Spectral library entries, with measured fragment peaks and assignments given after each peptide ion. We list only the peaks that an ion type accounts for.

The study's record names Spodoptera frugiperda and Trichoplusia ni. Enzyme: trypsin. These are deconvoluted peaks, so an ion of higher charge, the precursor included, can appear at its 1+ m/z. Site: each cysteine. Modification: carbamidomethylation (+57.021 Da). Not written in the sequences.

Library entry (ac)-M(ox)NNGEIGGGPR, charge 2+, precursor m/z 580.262
175.119(207) <y1>
190.054(999) <b1>
443.236(896) <y5>
556.319(615) <y6>
742.383(745) <y8>
953.442(631) <y10-17>
970.474(762) <y10>
Match confidence: secure

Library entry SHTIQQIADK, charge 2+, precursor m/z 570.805
129.103(208) <y1-18>
130.086(73) <y1-17>
147.113(363) <y1>
197.103(60) <a2>
225.098(999) <b2>
244.130(57) <y2-18>
262.144(138) <y2>
308.137(65) <b3-18>
326.147(270) <b3>
333.177(204) <y3>
567.290(74) <b5>
695.349(60) <b6>
702.383(122) <y6>
815.464(307) <y7>
916.511(933) <y8>
1035.559(155) <y9-18>
Match confidence: secure

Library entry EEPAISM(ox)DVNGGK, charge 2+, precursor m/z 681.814
141.102(128) <internal PA-28>
169.098(336) <internal PA>
231.097(123) <a2>
259.092(63) <b2>
282.182(62) <internal PAI>
338.134(112) <b3-18>
375.202(47) <y4>
409.173(60) <b4-18>
589.296(41) <y6>
672.329(77) <y7-64>
823.360(615) <y8>
872.446(117) <y9-64>
936.451(223) <y9>
1007.492(133) <y10>
1040.533(64) <y11-64>
1104.536(999) <y11>
Match confidence: secure

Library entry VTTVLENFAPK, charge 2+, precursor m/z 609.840
120.081(13) <immonium F>
129.102(25) <y1-18>
130.086(18) <y1-17>
141.103(22) <internal AP-28>
147.113(42) <y1>
169.097(13) <internal AP>
173.129(383) <a2>
175.106(20) <internal TT-28>
183.113(145) <b2-18>
185.092(36) <internal TT-18>
185.165(13) <internal VL-28>
201.124(296) <b2>
203.103(32) <internal TT>
213.160(17) <internal VL>
226.155(45) <y2-18>
243.135(15) <internal LE>
244.093(16) <internal EN>
244.166(321) <y2>
262.118(21) <internal NF>
284.161(325) <b3-18>
296.196(15) <internal TVL-18>
302.171(54) <b3>
314.208(15) <internal TVL>
315.203(110) <y3>
333.157(21) <internal NFA>
357.175(29) <internal LEN>
373.244(29) <a4>
383.232(64) <b4-18>
391.159(34) <internal ENF>
401.239(23) <b4>
415.255(22) <internal TTVL>
459.259(12) <y8^2>
462.201(22) <internal ENFA>
462.271(42) <y4>
504.246(19) <internal LENF>
559.283(15) <y5-17>
576.313(123) <y5>
687.344(36) <y6-18>
688.331(21) <y6-17>
705.357(399) <y6>
800.437(21) <y7-18>
818.441(999) <y7>
917.511(366) <y8>
1000.549(25) <y9-18>
1018.557(619) <y9>
1119.604(172) <y10>
Match confidence: secure